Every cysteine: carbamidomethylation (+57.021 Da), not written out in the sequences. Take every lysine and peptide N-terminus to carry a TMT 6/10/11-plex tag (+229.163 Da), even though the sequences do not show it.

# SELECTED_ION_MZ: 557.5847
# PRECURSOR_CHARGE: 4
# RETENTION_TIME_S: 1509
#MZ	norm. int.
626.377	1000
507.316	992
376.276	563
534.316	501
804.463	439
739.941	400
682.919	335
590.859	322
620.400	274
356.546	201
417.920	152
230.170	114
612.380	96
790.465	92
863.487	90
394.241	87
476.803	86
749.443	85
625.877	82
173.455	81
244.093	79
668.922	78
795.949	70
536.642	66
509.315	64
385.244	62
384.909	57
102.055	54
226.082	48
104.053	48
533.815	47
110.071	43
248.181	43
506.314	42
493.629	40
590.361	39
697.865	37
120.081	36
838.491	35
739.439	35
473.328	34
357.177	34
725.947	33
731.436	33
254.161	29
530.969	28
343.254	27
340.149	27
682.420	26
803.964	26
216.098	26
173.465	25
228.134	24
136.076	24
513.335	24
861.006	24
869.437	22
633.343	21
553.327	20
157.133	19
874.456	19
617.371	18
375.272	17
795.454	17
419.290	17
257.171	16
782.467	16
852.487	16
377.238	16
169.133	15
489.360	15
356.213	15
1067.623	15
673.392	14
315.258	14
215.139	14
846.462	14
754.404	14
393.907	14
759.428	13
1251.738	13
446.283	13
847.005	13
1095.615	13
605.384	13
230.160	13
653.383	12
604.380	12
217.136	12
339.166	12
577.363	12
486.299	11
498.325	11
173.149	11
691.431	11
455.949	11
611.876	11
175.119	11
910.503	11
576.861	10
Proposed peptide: LHKN(+0.98)DIAINELMK
Estimated confidence: almost certain, 99%
Mods: deamidation on N4 | Formula: C91[13C]12H174N21[15N]3O27S | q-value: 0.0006 | Species: Homo sapiens | Residues the ladder does not order: H2-K3
Peak annotations: imm E 102.055, imm M 104.053, imm H 110.071, internal-NE-CO 216.098, internal-NE-H2O 226.082, internal-IN 228.134, whole tag 230.170, internal-NE 244.093, y2(2+) 254.161, a1 315.258, internal-INE-H2O 339.166, b1 343.254, b5(3+) 356.546, internal-INE 357.177, y1 376.276, b6(3+) 394.241, b7(3+) 417.920, b3(2+) 419.290, b4(2+) 476.803, b9(3+) 493.629, y2 507.316, b5(2+) 534.316, b10(3+) 536.642, prec-NH3(4+) 553.327, b6(2+) 590.859, b7-H2O(2+) 617.371, y3 620.400, b7(2+) 626.377, b8(2+) 682.919, y4-H2O 731.436, b9(2+) 739.941, y4 749.443, b10-H2O(2+) 795.454, b10-NH3(2+) 795.949, b10(2+) 804.463, y5-NH3 846.462, b11-NH3(2+) 852.487, b11(2+) 861.006, y5 863.487, b5 1067.623, b7 1251.738

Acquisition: Sample origin: Homo sapiens. Experimental condition: material: sperm from semen; clinical group: normal. Enzymatic digestion was performed using trypsin. Recorded with HCD fragmentation (instrument: Orbitrap Fusion).